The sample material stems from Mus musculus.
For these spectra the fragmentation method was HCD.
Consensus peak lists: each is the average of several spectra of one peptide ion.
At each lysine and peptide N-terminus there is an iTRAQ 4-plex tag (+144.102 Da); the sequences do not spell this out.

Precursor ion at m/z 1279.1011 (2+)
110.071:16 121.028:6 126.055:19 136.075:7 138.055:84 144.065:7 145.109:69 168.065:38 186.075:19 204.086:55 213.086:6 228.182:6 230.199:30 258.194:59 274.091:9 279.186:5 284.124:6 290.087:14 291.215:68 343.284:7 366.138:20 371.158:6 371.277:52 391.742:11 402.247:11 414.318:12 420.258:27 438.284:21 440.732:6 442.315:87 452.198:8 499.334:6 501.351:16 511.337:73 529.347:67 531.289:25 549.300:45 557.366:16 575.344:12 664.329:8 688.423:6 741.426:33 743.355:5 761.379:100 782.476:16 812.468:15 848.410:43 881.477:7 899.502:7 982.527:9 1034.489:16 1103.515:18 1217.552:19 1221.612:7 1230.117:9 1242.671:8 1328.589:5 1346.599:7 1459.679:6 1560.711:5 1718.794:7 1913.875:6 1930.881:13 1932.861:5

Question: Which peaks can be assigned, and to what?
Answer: 291.22 = y1 +K, 420.26 = y2 +E, 549.30 = y3 +E, 664.33 = y4 +D, 761.38 = y5 +P, 848.41 = y6 +S, 1034.49 = y7 +W, 258.19 = b1 +L, 371.28 = b2 +L, 442.32 = b3 +A, 529.35 = b4 +S, 741.43 = b6 +PD, 812.47 = b7 +A, 899.50 = b8 +S, 1242.67 = b11 +TLE, 402.25 = y2-H2O, 531.29 = y3-H2O, 1103.52 = y8-H3PO4, 1217.55 = y9-H3PO4, 1346.60 = y10-H3PO4, 1459.68 = y11-H3PO4, 1718.79 = y14-H3PO4, 1930.88 = y16-H3PO4, 511.34 = b4-H2O, 982.53 = b9-H2O, 230.20 = a1, 343.28 = a2, 414.32 = a3, 501.35 = a4, 1230.12 = precursor-H3PO4²⁺, 213.09 = PD internal, 284.12 = PDA internal, 371.16 = ASPD internal, 145.11 = cleaved tag

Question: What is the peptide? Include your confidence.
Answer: LLASPDASTLENS(+79.97)WSPDEEK
Certainty: 0.98

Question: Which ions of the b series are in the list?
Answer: b1, b2, b3, b4, b6, b7, b8 and b11.

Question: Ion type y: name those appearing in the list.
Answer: y1, y2, y3, y4, y5, y6 and y7.

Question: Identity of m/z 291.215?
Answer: Identity of m/z 291.215: y1 - the last residue (K), charge 1+.